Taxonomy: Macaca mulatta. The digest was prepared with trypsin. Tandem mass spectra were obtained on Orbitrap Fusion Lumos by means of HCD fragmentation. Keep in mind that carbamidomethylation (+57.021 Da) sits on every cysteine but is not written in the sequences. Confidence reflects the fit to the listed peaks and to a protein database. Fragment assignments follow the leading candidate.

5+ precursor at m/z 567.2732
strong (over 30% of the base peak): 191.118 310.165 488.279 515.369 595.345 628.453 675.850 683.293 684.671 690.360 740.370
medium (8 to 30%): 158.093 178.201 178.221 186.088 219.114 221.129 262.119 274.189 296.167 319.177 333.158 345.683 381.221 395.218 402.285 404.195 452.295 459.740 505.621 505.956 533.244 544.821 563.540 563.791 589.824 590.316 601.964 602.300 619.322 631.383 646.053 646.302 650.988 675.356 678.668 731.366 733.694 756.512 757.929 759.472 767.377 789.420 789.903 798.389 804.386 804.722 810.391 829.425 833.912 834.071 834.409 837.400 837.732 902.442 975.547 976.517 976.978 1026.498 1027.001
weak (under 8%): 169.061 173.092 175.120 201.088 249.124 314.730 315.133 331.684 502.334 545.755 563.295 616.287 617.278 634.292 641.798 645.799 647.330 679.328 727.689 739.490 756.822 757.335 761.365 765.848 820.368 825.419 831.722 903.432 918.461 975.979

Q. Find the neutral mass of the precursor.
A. 2831.330 Da, found by subtracting 1.00728 from the m/z and multiplying the difference by 5.

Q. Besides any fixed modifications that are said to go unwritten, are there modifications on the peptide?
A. No.

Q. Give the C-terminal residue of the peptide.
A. Lysine, symbol K.

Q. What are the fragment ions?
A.
502.334	y4
631.383	y5 +E
759.472	y6 +K
975.547	y8 +SE
488.279	y8++
544.821	y9++ +L
595.345	y10++ +T
675.356	y11++ +C
798.389	y13++ +DM
833.912	y14++ +A
902.442	y15++ +H
601.964	y15+++
975.979	y16++ +F
650.988	y16+++
1026.498	y17++ +T
684.671	y17+++
733.694	y18+++ +F
767.377	y19+++ +T
810.391	y20+++ +E
834.071	y21+++ +A
219.114	b2 +AF
333.158	b3 +N
404.195	b4 +A
533.244	b5 +E
634.292	b6 +T
820.368	b21+++
191.118	a2
315.133	int NAE
602.300	y15+++ isotope
834.409	y14++ isotope
1027.001	y17++ isotope

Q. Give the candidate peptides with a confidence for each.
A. AFNAETFTFHADMCTLSEKEKQVK (prob. 99%)